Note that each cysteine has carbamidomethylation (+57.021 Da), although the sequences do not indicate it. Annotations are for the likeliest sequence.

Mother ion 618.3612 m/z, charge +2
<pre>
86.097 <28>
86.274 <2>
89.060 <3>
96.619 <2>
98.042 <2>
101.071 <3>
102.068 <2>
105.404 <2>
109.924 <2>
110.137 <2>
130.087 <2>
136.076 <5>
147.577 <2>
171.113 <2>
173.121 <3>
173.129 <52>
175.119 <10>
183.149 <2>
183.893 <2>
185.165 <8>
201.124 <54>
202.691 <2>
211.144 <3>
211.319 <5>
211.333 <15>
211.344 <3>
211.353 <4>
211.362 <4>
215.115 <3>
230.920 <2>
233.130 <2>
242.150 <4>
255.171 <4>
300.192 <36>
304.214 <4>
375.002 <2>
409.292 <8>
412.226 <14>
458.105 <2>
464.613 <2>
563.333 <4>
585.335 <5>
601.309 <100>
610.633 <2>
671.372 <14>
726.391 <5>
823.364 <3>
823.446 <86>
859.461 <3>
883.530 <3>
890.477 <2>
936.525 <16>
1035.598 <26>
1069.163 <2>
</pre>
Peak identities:
y6: 823.446
b2: 201.124
a2: 173.129
b3: 300.192
imm(L/I): 86.097
y8: 1035.598
y7: 936.525
y6^2: 412.226
y1: 175.119
imm(Y): 136.076
y5: 726.391
int QL: 242.150
y4: 563.333
int LP: 211.144
imm(Q): 101.071
int LP-CO: 183.149
Sequences that fit: {"TVVLPYFQLR": "99%"}
Modified residues: none | Calculated monoisotopic mass: 1234.7074 Da | Mass error: +0.4 ppm | Intensity explained: 60% | Cleavages seen: 6 of 9 | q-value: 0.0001 | Source protein: Sll0068 protein (sll0068, Q55138) | Position in protein: 1210-1219 | Taxon: Synechocystis sp. | Neutral mass: 1234.708 Da | Residues the ladder does not order: T1-V2, F7-L9

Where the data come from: The sample was sourced from Synechocystis sp. PCC 6803 substr. GT-I. The sample: strain: PCC 6803 substrain GT-I; material: cells; medium: BG-11; setting: turbidostat photobioreactor, artificial day-night light regime, 7% CO2. Enzymatic digestion was performed using trypsin. MS2 spectra: HCD, acquired on Q Exactive HF.